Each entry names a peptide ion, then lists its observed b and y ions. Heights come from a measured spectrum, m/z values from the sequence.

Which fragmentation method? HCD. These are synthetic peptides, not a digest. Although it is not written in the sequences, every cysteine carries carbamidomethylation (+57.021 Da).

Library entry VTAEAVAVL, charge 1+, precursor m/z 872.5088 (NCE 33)
201.12 : 120 b2 | 231.17 : 70 y2 | 272.16 : 150 b3 | 401.20 : 260 b4 | 472.24 : 999 b5 | 571.31 : 420 b6 | 642.35 : 420 b7 | 741.41 : 40 b8

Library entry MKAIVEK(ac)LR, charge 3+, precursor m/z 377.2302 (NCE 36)
175.12 : 809 y1 | 229.66 : 40 y3++ | 260.14 : 250 b2 | 288.20 : 679 y2 | 294.18 : 10 y4++ | 331.18 : 350 b3 | 444.26 : 160 b4 | 458.31 : 829 y3 | 543.33 : 30 b5 | 587.35 : 999 y4 |
686.42 : 200 y5 | 799.50 : 80 y6 | 870.54 : 100 y7

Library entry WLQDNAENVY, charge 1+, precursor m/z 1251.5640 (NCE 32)
300.17 : 999 b2 | 428.23 : 567 b3 | 543.26 : 783 b4 | 657.30 : 391 b5 | 728.34 : 932 b6 | 857.38 : 513 b7 | 971.42 : 526 b8 | 1070.49 : 661 b9

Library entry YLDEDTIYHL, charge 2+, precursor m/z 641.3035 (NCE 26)
269.16 : 120 y2 | 277.15 : 240 b2 | 392.18 : 80 b3 | 432.22 : 110 y3 | 521.22 : 20 b4 | 545.31 : 40 y4 | 559.77 : 20 y9++ | 575.76 : 20 b9++ | 636.25 : 10 b5 | 646.36 : 80 y5 |
737.30 : 20 b6 | 761.38 : 100 y6 | 890.43 : 100 y7 | 1005.45 : 999 y8 | 1118.54 : 130 y9

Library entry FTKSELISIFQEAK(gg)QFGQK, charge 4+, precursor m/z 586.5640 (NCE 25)
147.11 : 30 y1 | 249.12 : 20 b2 | 275.17 : 10 y2 | 332.19 : 80 y3 | 353.69 : 80 b6++ | 377.22 : 10 b3 | 410.23 : 40 b7++ | 425.23 : 30 y6++ | 442.23 : 30 y10+++ | 453.75 : 60 b8++ |
460.75 : 30 y7++ | 479.26 : 80 y4 | 479.92 : 20 y11+++ | 508.93 : 20 y12+++ | 510.29 : 10 b9++ | 525.27 : 20 y8++ | 546.63 : 40 y13+++ | 589.30 : 110 y9++ | 593.29 : 80 b5 | 607.32 : 80 y5 |
662.84 : 699 y10++ | 699.04 : 30 y17+++ | 706.38 : 769 b6 | 712.38 : 20 b12++ | 719.38 : 210 y11++ | 732.73 : 60 y18+++ | 762.89 : 999 y12++ | 819.46 : 200 b7 | 849.46 : 60 y6 | 906.49 : 70 b8 |
920.49 : 70 y7 | 1019.58 : 30 b9 | 1049.54 : 80 y8 | 1177.60 : 30 y9

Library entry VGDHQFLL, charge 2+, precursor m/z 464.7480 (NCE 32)
132.10 : 480 y1 | 157.10 : 30 b2 | 245.19 : 140 y2 | 269.12 : 20 b5++ | 342.66 : 50 b6++ | 409.18 : 90 b4 | 537.24 : 490 b5 | 684.31 : 999 b6 | 797.39 : 240 b7 | 829.42 : 70 y7

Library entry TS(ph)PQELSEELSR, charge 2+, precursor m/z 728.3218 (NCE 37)
175.12 : 140 y1 | 262.15 : 110 y2 | 269.05 : 50 b2 | 375.24 : 170 y3 | 504.28 : 180 y4 | 594.30 : 230 y10++ | 633.32 : 180 y5 | 720.35 : 999 y6 | 833.44 : 839 y7 | 962.48 : 989 y8 |
1090.54 : 709 y9 | 1187.59 : 130 y10